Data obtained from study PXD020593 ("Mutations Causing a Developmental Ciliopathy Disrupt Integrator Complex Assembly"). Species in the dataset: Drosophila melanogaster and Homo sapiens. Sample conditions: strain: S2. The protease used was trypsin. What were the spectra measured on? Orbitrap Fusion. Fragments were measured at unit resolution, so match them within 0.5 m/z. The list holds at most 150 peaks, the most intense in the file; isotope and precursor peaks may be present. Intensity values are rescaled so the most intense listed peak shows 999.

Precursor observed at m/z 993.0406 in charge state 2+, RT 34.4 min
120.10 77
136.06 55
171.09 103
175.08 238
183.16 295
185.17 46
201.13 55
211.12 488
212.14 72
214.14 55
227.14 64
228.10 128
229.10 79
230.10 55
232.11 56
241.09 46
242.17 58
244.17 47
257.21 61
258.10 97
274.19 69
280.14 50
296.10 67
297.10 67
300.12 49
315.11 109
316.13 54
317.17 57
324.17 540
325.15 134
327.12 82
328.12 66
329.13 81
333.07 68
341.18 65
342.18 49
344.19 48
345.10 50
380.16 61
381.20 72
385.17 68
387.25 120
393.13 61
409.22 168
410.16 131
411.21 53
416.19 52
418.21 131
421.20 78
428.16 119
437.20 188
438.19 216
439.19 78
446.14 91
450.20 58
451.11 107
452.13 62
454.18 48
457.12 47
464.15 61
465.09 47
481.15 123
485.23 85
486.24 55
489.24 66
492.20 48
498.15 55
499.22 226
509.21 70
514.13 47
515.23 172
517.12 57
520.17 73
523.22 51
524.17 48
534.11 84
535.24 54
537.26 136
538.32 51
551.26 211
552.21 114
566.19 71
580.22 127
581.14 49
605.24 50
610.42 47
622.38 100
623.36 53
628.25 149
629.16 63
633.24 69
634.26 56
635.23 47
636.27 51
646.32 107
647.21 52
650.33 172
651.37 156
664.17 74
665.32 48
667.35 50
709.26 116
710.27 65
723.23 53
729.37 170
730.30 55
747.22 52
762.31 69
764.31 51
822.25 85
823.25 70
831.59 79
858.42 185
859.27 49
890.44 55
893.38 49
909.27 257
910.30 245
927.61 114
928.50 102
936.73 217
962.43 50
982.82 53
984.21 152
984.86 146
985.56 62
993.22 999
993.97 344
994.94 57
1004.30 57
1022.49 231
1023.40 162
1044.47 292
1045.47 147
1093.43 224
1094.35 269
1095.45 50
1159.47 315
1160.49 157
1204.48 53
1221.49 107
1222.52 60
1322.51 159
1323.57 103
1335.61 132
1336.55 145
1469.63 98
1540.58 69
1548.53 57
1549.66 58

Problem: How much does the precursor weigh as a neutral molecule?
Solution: Result 1984.067 Da; calc: (m/z − 1.00728) × 2.

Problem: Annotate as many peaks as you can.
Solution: 175.08 y1 | 451.11 y3 | 580.22 y4 | 709.26 y5 | 822.25 y6 | 909.27 y7 | 1022.49 y8 | 1093.43 y9 | 1221.49 y10 | 1335.61 y11 | 936.73 y16^2+ | 211.12 b2 | 324.17 b3 | 437.20 b4 | 551.26 b5 | 650.33 b6 | 764.31 b7 | 1204.48 y10-NH3 | 633.24 b6-NH3 | 183.16 a2 | 296.10 a3 | 409.22 a4 | 622.38 a6 | 984.21 precursor-H2O^2+ | 120.10 imm. F | 581.14 y4 iso1 | 710.27 y5 iso1 | 1023.40 y8 iso1 | 1222.52 y10 iso1

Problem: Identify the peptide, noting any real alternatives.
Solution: LPLLNVNQALSLEEFER
Confidence: 99%
Alternative assignments: -

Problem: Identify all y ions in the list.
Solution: y1, y3, y4, y5, y6, y7, y8, y9, y10, y11 and y16.

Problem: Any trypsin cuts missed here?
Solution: Missed sites: 0.

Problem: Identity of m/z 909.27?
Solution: Assignment for m/z 909.27: y7, i.e. the last 7 residues (SLEEFER), charge 1+.